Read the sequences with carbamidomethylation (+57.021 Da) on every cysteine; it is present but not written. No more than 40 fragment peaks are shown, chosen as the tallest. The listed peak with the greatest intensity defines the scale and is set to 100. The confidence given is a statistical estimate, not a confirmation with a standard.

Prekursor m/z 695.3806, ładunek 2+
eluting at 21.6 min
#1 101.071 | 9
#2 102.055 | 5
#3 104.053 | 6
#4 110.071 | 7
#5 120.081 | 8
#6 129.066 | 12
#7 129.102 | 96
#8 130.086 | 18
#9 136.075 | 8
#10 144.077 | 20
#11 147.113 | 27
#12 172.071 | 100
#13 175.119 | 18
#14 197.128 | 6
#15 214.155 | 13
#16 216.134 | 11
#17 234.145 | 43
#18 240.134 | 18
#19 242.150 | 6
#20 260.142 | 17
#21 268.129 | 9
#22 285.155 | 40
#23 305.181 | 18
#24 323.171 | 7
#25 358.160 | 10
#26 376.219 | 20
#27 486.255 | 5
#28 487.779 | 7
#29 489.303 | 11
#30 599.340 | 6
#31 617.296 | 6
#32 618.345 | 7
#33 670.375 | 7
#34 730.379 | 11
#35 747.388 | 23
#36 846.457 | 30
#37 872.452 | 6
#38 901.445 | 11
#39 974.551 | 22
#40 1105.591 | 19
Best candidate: (carb)-QIMKVEEIAASK (secure)
Theoretical neutral mass: 1388.7334 Da
Precursor mass error: +9.6 ppm
Explained intensity: 81%
Taxon: Homo sapiens
Fragment annotation: Q immonium (101.071), E immonium (102.055), M immonium (104.053), y1-H2O+ (129.102), y1-NH3+ (130.086), a1+ (144.077), y1+ (147.113), b1+ (172.071), y2-H2O+ (216.134), y2+ (234.145), internal-MK (260.142), b2-NH3+ (268.129), b2+ (285.155), y3+ (305.181), internal-VEE (358.160), y4+ (376.219), internal-KVEE (486.255), y9++ (487.779), y5+ (489.303), y6+ (618.345), y7+ (747.388), y8+ (846.457), b7+ (901.445), y9+ (974.551), y10+ (1105.591)

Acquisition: Sample organism: Homo sapiens. Experimental condition: clinical group: histologically normal; time: fetal; material: ovary; extract: basic reversed-phase peptide fractionation; method: basic reversed-phase fractionation, LTQ Orbitrap Velos; fraction: 05. For these spectra the fragmentation method was HCD.